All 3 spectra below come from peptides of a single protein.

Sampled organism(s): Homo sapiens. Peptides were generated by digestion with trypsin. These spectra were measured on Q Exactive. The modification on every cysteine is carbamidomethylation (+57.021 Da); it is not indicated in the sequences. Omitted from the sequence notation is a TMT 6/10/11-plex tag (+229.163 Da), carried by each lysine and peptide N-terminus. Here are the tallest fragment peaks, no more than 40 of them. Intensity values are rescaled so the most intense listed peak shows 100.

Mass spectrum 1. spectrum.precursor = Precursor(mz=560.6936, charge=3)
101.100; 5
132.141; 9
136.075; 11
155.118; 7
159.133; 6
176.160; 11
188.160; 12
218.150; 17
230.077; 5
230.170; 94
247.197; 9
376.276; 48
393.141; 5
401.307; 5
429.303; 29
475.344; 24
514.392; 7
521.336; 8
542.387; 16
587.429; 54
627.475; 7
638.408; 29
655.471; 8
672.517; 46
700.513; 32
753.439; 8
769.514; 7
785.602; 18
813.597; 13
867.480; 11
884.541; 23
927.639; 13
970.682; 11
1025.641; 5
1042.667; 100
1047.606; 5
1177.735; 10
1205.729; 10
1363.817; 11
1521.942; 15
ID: KLINDYVK (very strong)
Interpreted peaks:
376.276	y1
475.344	y2
638.408	y3
753.439	y4
867.480	y5
587.429	b1
700.513	b2
813.597	b3
927.639	b4
1042.667	b5
1205.729	b6
1025.641	b5-NH3
672.517	a2
785.602	a3
1177.735	a6
230.077	ND internal
393.141	NDY internal
136.075	immonium Y
230.170	tag ion

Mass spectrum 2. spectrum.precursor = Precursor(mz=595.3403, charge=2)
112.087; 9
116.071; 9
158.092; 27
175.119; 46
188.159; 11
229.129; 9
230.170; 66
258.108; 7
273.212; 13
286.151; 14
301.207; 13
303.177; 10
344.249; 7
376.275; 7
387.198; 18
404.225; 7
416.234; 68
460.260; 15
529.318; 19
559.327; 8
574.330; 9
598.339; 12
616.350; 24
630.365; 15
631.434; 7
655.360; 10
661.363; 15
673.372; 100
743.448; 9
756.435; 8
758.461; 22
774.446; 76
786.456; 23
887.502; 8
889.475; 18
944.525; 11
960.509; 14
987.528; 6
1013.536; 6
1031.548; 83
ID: ADLSGITGAR (very strong)
Interpreted peaks:
175.119	y1
303.177	y3
404.225	y4
574.330	y6
661.363	y7
774.446	y8
889.475	y9
301.207	b1
416.234	b2
529.318	b3
616.350	b4
673.372	b5
786.456	b6
887.502	b7
944.525	b8
158.092	y1-NH3
229.129	y2-NH3
286.151	y3-NH3
387.198	y4-NH3
756.435	y8-H2O
598.339	b4-H2O
655.360	b5-H2O
273.212	a1
758.461	a6
112.087	immonium R-NH3
230.170	tag ion

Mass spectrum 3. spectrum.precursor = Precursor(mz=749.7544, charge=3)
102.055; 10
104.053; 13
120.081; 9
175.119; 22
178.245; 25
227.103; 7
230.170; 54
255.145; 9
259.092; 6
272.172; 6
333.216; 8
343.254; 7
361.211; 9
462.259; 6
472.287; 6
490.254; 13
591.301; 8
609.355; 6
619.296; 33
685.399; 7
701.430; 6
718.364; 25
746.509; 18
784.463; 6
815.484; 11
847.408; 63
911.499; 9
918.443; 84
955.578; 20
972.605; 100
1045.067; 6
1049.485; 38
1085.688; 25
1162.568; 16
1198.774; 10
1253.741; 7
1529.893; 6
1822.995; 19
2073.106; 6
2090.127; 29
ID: MEEVEAMLLPETLKR (very strong)
Interpreted peaks:
175.119	y1
746.509	y4
972.605	y6
1085.688	y7
1198.774	y8
1529.893	y11
361.211	b1
490.254	b2
619.296	b3
718.364	b4
847.408	b5
918.443	b6
1049.485	b7
1162.568	b8
955.578	y6-NH3
333.216	a1
462.259	a2
591.301	a3
227.103	PE internal
259.092	EE internal
102.055	immonium E
104.053	immonium M
230.170	tag ion

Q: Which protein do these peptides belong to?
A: Alpha-1-antichymotrypsin (SERPINA3, P01011).

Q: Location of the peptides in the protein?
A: KLINDYVK (178-185), MEEVEAMLLPETLKR (284-298), ADLSGITGAR (341-350).

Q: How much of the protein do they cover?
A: Together they cover 33 out of 423 residues (8%).